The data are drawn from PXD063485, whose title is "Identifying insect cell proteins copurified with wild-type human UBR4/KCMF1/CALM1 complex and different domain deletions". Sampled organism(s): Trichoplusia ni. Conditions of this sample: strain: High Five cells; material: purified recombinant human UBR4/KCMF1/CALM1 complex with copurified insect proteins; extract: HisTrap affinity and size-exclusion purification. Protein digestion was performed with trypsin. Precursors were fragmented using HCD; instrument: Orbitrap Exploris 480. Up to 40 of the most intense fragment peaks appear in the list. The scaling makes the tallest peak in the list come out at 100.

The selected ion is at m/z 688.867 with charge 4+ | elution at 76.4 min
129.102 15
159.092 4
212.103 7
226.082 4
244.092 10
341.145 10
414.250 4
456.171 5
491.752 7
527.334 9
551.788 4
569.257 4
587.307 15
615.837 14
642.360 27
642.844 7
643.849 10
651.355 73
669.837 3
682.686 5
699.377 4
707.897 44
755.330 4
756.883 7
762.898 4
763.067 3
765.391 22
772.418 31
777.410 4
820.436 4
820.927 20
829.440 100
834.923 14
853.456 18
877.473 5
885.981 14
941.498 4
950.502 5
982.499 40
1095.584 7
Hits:
1. KVWLDPNEINEIANTNSRQNIRK 90%
PTMs: none
Share of listed intensity explained: 84%
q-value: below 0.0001
Measured neutral mass: 2751.439 Da
Order not fixed by the main ion series: K1-W3, P6-N7, N14-K23
Assignments: 829.440 = y_14^2, 651.355 = y_11^2, 707.897 = y_12^2, 982.499 = b_8, 772.418 = y_13^2, 642.360 = b_5, 820.927 = y_14-17^2, 853.456 = b_7, 129.102 = y_1-18, 885.981 = y_15^2, 615.837 = y_10^2, 244.092 = NE internal, 341.145 = PNE internal, 527.334 = b_4, 212.103 = PN internal, 1095.584 = b_9, 491.752 = b_8^2, 642.844 = y_11-17^2, 950.502 = y_16^2, 877.473 = y_15-17^2, 456.171 = DPNE internal, 820.436 = y_14-18^2, 699.377 = y_12-17^2, 159.092 = Imm-W, 414.250 = b_3, 226.082 = NE-18 internal, 941.498 = y_16-18^2, 669.837 = b_11^2